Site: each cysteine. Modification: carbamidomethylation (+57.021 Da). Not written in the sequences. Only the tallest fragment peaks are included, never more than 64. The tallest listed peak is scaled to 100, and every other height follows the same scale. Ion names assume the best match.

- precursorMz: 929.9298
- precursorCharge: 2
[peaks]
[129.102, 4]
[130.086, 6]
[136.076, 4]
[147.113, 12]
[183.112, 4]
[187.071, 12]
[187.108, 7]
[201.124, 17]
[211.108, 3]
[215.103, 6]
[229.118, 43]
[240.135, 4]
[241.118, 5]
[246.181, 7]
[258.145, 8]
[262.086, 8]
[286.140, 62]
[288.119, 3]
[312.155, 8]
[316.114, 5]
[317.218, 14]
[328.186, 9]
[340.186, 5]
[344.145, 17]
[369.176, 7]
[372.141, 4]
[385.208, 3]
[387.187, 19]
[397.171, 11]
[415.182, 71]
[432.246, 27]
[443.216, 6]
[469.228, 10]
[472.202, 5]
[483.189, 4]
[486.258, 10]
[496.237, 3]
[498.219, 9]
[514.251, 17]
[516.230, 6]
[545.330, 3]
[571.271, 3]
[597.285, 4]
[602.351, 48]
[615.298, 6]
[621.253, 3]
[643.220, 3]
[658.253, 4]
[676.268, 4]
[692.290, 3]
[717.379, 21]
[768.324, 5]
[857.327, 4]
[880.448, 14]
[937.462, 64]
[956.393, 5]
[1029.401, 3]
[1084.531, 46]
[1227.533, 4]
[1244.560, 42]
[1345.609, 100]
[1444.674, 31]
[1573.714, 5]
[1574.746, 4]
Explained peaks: 147.113 = y1 +K, 246.181 = y2 +V, 317.218 = y3 +A, 432.246 = y4 +D, 545.330 = y5 +I, 602.351 = y6 +G, 717.379 = y7 +D, 880.448 = y8 +Y, 937.462 = y9 +G, 1084.531 = y10 +F, 1244.560 = y11 +C, 1345.609 = y12 +T, 1444.674 = y13 +V, 1573.714 = y14 +E, 187.071 = b2 +AD, 286.140 = b3 +V, 415.182 = b4 +E, 514.251 = b5 +V, 615.298 = b6 +T, 129.102 = y1-H2O, 130.086 = y1-NH3, 1227.533 = y11-NH3, 397.171 = b4-H2O, 496.237 = b5-H2O, 597.285 = b6-H2O, 258.145 = a3, 387.187 = a4, 486.258 = a5, 183.112 = internal VT-H2O, 187.108 = internal DV-CO, 201.124 = internal VT, 211.108 = internal VE-H2O, 215.103 = internal DV, 229.118 = internal VE, 262.086 = internal TC, 328.186 = internal VEV, 344.145 = internal DVE, 443.216 = internal DVEV, 483.189 = internal FGYD, 136.076 = imm(Y)
Candidate peptides: {"ADVEVTCFGYDGIDAVK": "secure"}
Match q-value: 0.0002
Organism: Verticillium dahliae
Measured neutral mass: 1857.845 Da
Residues whose order the peaks leave open: A1-D2

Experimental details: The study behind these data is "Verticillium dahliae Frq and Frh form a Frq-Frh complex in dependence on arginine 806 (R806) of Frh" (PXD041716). The sample was taken from Verticillium dahliae JR2. Recorded for this sample: strain: JR2; material: mycelium; medium: simulated xylem medium; time: 2 days; extract: GFP pull-down eluate. Enzyme: trypsin. The data come from Q Exactive HF. The software merged each recognised isotope cluster into one peak at charge 1.